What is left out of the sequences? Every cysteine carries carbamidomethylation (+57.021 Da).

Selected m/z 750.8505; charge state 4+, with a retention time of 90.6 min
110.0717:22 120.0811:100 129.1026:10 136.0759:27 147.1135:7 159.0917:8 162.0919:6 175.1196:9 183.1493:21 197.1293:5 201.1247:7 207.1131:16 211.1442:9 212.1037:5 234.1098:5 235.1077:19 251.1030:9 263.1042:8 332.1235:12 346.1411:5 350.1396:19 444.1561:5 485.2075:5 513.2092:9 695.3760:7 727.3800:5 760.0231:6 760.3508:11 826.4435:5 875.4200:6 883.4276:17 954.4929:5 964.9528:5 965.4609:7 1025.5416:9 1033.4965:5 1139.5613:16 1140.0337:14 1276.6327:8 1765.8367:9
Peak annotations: 175.12 is y1 +R | 727.38 is y5 | 826.44 is y6 +V | 954.49 is y7 +Q | 1025.54 is y8 +A | 1276.63 is y10 +HN | 1765.84 is y14 | 883.43 is y14++ | 964.95 is y15++ +Y | 1033.50 is y16++ +H | 760.02 is y18+++ +PD | 235.11 is b2 +FS | 350.14 is b3 +D | 332.12 is b3-H2O | 207.11 is a2 | 183.15 is PI-CO internal | 211.14 is PI internal | 212.10 is PN internal | 513.21 is PDHY internal | 110.07 is imm(H) | 120.08 is imm(F) | 136.08 is imm(Y) | 760.35 is y18+++ isotope | 965.46 is y15++ isotope
Top hit: FSDYPIPDHYPNFMHNAQVLEYFR (prob. 0.99)
Chemical formula: C141H190N34O38S | Calculated monoisotopic mass: 2999.3701 Da | Precursor error: +0.9 ppm | Explained intensity: 75% | Bonds covered: 12 of 23 | Protein match: Flavin-containing monooxygenase 5 (FMO5, P49326) | Residues whose order the peaks leave open: F1-S2, Y4-I6, P7-D8, P11-M14, H15-N16, L20-F23

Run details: The material is from Homo sapiens. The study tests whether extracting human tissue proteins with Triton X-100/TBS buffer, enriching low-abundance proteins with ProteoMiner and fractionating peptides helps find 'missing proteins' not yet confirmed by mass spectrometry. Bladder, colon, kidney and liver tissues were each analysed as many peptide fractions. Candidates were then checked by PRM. Triton X-100/TBS protein extraction, ProteoMiner low-abundance protein enrichment, tryptic digestion, peptide fractionation; LC-MS/MS on Q Exactive HF with PRM verification. Recorded for this sample: material: liver tissue; method: LC-MS/MS, Q Exactive HF. Fragmented using HCD.